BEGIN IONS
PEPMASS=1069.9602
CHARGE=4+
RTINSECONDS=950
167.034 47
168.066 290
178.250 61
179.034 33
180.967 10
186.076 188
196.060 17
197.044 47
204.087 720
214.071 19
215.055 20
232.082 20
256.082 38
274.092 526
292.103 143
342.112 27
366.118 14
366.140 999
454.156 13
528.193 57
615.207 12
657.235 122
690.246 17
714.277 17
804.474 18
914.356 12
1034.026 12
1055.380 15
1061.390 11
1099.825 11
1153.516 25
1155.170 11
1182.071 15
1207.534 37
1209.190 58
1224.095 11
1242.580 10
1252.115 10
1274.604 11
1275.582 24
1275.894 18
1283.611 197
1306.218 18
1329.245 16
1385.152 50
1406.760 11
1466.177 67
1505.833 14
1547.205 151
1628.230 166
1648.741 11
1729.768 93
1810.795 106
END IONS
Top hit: LAGKPTHVN(+1913.68)VSVVM(+15.99)AEVDGTC(+57.02)Y
Estimated confidence: 0.90
Alternatives: none close
Mods: an N-glycan of composition HexNAc4Hex5NeuAc1 on N9, oxidation on M14 and carbamidomethylation on C21 | Chemical formula: C174H282N32O87S2 | Theoretical neutral mass: 4275.8067 Da | Bonds covered: 6 of 21 | Organism: Homo sapiens | Measured neutral mass: 4275.812 Da | Order taken from the database: L1-V8, N9-V13, A15-E16, D18-T20, C21-Y22
Identified fragments: HexNAc-2H2O oxonium 168.066 | HexNAc-H2O oxonium 186.076 | HexNAc oxonium 204.087 | NeuAc-H2O oxonium 274.092 | NeuAc oxonium 292.103 | y2+ 342.112 | HexHexNAc oxonium 366.140 | Hex2HexNAc oxonium 528.193 | y5+ 615.207 | HexHexNAcNeuAc oxonium 657.235 | y6+ 714.277 | b8+ 804.474 | y8+ 914.356 | y9+ 1061.390 | Y0++ 1182.071 | Y1++ 1283.611 | Y2++ 1385.152 | Y3++ 1466.177 | Y4++ 1547.205 | Y5++ 1628.230

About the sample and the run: Biological source: Homo sapiens. The peptides come from proteins digested with trypsin. MS instrument: Orbitrap Fusion Lumos | fragmentation: HCD.